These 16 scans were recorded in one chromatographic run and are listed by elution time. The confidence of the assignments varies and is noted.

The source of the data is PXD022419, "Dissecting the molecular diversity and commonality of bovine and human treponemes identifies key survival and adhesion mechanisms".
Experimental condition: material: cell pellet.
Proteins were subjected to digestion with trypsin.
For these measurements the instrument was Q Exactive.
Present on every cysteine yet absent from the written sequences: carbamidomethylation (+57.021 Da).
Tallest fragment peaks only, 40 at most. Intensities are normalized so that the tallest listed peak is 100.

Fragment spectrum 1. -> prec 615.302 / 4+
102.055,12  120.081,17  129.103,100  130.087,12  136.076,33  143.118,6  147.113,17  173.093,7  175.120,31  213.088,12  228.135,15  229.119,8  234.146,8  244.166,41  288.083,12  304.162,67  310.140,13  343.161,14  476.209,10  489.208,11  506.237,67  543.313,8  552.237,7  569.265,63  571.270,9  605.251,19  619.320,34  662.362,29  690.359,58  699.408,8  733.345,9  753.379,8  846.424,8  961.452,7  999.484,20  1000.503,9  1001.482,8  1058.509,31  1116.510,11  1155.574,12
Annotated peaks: -
Possible identities: no reliable match

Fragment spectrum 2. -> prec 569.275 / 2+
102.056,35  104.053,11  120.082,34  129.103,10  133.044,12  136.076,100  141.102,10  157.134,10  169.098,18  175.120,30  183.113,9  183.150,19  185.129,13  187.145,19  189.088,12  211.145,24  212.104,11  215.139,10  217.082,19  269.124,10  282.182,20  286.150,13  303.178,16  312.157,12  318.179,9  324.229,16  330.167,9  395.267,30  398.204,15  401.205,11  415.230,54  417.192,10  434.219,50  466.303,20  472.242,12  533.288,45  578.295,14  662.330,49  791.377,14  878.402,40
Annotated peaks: -
Possible identities: no confident match
Seems to contain ions of: APIIAVTYSEEVMQR, charge 3, m/z 569.63; its peaks: b2 at 169.10, y1 at 175.12, b3 at 282.18, y2 at 303.18, b4 at 395.27, y3 at 434.22, b5 at 466.30, y4 at 533.29, y5 at 662.33, y6 at 791.38, y7 at 878.40

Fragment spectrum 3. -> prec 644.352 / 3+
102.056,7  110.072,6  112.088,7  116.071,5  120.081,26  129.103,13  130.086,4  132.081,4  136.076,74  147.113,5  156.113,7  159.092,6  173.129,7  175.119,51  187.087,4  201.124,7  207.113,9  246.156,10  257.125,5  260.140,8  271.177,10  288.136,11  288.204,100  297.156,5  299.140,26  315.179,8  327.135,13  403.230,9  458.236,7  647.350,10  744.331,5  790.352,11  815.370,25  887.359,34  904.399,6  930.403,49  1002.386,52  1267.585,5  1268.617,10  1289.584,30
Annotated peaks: -
Possible identities: no peptide assigned

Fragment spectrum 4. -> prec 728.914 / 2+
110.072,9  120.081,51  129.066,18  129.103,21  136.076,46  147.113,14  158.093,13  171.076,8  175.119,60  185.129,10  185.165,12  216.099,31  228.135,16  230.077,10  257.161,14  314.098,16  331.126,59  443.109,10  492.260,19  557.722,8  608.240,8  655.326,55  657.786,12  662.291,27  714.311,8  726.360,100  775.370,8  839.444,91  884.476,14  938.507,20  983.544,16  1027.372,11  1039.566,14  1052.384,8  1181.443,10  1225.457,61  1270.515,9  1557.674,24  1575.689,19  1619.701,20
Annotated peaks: y1 at 175.12, y7 at 884.48, y8 at 983.54, b2 at 228.14, y1-NH3 at 158.09, imm. F at 120.08
Possible identities:
#1 LNFVVLEPQIER	tentative, 55%
#2 something else	tentative, 45%

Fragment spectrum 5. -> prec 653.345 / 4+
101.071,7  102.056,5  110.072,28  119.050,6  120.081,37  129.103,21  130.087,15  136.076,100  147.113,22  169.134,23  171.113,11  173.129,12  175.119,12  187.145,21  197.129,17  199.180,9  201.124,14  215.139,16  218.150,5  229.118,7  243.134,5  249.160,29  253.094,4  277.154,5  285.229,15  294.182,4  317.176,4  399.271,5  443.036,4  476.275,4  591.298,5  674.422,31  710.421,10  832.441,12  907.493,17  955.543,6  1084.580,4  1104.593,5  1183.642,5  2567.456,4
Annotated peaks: y1 at 147.11, y2 at 294.18, y6 at 674.42, y9 at 955.54, y10 at 1084.58, y11 at 1183.64, b2 at 277.15, y1-H2O at 129.10, y1-NH3 at 130.09, a2 at 249.16, int(LG) at 171.11, int(TL-CO) at 187.15, int(TL-H2O) at 197.13, int(EV-CO) at 201.12, int(TL) at 215.14, int(EV) at 229.12, int(LE) at 243.13, int(HD) at 253.09, imm. E at 102.06, imm. H at 110.07, imm. F at 120.08, imm. Y at 136.08
Possible identities:
#1 YLEVLHDDETLVVESGHPLGIFK	fairly confident, 90%

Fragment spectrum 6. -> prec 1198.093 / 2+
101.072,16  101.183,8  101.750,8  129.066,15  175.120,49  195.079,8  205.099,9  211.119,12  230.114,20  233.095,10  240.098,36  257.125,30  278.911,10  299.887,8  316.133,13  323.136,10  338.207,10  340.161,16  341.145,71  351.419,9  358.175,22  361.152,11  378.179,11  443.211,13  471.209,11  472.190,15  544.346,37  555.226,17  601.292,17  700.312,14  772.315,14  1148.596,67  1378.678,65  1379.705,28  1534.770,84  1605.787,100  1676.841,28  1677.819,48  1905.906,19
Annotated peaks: -
Possible identities: no peptide assigned

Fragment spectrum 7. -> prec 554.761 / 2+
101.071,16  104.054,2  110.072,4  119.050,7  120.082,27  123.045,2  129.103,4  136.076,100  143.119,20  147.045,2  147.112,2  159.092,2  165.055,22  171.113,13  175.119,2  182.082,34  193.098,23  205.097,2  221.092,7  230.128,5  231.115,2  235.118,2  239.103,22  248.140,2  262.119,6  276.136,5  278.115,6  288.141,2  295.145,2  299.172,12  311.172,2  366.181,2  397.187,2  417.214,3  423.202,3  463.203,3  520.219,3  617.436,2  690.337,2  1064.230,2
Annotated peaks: -
Possible identities: unassigned

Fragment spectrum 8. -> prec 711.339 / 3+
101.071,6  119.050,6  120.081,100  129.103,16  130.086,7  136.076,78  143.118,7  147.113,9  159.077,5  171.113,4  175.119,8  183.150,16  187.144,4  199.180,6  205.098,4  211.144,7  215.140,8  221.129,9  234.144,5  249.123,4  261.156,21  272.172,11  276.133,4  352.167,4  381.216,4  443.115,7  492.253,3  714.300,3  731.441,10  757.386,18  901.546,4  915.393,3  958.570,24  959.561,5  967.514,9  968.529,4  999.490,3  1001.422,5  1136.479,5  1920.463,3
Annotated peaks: -
Possible identities: unknown

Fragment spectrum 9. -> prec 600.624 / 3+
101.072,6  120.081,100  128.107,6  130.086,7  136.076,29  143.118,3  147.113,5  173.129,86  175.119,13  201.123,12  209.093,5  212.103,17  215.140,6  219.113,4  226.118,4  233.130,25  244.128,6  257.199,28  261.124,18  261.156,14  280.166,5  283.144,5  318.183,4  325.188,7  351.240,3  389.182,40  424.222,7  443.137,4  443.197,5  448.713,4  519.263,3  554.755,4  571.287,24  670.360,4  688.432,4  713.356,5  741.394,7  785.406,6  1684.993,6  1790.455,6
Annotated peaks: -
Possible identities: unknown

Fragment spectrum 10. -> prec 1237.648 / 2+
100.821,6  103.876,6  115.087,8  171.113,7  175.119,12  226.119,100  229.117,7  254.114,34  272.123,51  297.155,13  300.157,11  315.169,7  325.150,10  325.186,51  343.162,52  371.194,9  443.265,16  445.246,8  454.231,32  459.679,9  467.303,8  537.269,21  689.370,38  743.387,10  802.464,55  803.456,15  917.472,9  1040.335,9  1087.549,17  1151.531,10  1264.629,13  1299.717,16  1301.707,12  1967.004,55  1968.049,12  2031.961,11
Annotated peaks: -
Possible identities: not identified

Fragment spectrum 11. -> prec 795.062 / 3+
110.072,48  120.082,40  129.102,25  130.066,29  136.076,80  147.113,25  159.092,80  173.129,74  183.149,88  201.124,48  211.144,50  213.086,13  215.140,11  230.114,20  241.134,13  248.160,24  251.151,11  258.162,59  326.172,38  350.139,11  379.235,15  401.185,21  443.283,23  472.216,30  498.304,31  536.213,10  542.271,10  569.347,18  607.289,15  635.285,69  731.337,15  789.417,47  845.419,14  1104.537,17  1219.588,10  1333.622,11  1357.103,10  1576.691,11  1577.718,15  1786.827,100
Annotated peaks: -
Possible identities: no peptide assigned
Seems to contain ions of: WVDAYPIVSIEDPLDQNDWEGYAHITK, charge 4, m/z 794.38; its peaks: y1 at 147.11, y2 at 248.16, b3 at 401.19, b4 at 472.22, y4 at 498.30, b5 at 635.29, b7 at 845.42, y11 at 1333.62

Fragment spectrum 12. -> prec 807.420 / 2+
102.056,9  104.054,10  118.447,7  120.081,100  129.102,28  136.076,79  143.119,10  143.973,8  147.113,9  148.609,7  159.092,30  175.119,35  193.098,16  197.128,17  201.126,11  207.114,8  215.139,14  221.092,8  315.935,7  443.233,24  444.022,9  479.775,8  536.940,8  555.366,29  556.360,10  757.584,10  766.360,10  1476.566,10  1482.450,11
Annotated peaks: -
Possible identities: no confident match

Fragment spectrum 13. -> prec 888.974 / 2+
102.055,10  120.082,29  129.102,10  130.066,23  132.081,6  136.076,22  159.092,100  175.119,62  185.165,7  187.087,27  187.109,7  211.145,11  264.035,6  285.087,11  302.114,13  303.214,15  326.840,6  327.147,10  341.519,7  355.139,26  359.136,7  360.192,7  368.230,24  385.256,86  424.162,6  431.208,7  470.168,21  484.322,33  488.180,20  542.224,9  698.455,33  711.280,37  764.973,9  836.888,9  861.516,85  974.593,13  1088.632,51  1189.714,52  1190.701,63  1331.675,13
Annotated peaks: -
Possible identities: unassigned
Seems to contain ions of: EGWDVTNLYTIVPLR, charge 2, m/z 888.48; its peaks: y1 at 175.12, y3 at 385.26, y4 at 484.32, b4 at 488.18, y6 at 698.46, y7 at 861.52

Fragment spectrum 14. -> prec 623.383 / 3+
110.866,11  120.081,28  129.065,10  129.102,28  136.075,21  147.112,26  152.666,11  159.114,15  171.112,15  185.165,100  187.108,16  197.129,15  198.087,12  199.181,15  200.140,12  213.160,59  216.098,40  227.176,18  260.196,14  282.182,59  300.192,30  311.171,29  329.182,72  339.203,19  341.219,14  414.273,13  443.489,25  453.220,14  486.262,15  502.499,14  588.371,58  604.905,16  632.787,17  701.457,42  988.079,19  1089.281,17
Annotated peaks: -
Possible identities: unassigned

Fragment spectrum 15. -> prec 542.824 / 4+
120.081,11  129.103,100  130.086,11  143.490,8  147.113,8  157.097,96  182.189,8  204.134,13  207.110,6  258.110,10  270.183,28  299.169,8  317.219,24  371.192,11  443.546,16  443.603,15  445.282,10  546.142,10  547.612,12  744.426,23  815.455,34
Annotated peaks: -
Possible identities: unassigned

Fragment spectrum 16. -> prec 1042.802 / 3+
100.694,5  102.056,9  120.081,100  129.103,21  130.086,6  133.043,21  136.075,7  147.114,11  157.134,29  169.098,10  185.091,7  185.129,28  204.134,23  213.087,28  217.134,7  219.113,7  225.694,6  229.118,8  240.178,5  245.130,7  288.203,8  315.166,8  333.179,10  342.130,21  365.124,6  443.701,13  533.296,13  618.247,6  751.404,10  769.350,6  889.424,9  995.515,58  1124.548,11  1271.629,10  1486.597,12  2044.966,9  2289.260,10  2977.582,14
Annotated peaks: -
Possible identities: no reliable match